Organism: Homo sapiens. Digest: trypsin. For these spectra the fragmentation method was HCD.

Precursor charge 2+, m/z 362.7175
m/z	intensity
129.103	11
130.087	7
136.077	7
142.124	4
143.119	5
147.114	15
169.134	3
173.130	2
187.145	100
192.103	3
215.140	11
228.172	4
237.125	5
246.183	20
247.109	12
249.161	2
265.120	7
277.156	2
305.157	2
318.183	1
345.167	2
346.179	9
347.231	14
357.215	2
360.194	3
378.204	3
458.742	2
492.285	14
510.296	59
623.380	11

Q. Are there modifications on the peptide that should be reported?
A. No.

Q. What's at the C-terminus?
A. The residue is lysine (K).

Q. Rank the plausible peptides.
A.
1. TLYTVK (confidence 99%)

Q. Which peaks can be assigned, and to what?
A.
- a2, 187.15
- y4, 510.30
- y2, 246.18
- y1, 147.11
- y4-H2O, 492.29
- y3, 347.23
- int YT-H2O, 247.11
- y5, 623.38
- b2, 215.14
- y1-H2O, 129.10
- Y immonium, 136.08
- y1-NH3, 130.09
- int YT, 265.12
- int YT-CO, 237.13
- y2-H2O, 228.17
- b3, 378.20
- b3-H2O, 360.19
- int LY-CO, 249.16
- int LY, 277.16

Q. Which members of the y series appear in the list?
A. y1, y2, y3, y4 and y5.

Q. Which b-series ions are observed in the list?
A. b2 and b3.